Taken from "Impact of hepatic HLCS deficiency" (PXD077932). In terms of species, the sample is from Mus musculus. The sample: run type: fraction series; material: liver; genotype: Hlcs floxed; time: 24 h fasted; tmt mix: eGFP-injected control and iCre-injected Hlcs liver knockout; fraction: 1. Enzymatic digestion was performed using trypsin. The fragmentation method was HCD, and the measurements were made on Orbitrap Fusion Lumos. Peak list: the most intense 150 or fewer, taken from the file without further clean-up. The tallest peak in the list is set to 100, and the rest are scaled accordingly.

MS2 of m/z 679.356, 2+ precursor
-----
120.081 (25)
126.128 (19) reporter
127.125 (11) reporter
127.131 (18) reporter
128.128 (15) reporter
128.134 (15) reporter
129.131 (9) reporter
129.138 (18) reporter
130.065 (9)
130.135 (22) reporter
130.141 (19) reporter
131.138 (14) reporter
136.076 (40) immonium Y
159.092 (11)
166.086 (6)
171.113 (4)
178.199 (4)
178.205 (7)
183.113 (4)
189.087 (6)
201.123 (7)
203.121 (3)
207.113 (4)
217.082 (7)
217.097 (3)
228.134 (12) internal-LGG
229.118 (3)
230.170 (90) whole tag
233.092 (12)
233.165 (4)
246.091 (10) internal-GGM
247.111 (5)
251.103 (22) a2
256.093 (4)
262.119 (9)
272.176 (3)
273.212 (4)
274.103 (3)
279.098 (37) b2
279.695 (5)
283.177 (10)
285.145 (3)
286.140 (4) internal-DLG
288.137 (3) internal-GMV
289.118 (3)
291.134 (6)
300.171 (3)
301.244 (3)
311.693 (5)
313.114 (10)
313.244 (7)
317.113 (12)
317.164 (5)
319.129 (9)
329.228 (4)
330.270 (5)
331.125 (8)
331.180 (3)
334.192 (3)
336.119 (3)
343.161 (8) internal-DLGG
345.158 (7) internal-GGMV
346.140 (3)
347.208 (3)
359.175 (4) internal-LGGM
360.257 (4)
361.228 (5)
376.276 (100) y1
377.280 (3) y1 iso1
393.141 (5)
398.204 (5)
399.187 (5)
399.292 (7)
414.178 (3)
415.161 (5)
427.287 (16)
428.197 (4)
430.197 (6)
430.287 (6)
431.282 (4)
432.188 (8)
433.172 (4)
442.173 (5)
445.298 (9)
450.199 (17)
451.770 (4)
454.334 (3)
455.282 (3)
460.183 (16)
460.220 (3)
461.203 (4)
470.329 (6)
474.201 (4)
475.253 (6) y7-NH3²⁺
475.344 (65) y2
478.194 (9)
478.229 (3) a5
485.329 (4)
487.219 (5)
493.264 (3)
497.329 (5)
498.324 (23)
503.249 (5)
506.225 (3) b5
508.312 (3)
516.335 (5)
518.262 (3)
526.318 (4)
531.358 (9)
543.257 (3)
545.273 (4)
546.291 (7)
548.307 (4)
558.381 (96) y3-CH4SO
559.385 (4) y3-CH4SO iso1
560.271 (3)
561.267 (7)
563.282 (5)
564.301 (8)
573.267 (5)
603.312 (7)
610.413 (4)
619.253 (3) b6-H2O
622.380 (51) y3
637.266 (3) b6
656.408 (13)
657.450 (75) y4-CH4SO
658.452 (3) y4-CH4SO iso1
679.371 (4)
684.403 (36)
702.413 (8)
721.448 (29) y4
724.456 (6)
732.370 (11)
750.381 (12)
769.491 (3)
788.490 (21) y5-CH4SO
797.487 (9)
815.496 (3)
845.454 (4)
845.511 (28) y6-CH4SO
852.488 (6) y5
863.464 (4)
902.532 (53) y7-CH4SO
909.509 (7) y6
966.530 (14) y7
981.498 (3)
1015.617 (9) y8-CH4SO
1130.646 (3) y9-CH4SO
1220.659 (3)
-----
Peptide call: YDLGGMVM[+15.9949]VK[+229.1629] - 99%
Share of listed intensity explained: 59%
Bonds covered: 8 of 9
Species: Mus musculus
Measured neutral mass: 1356.697 Da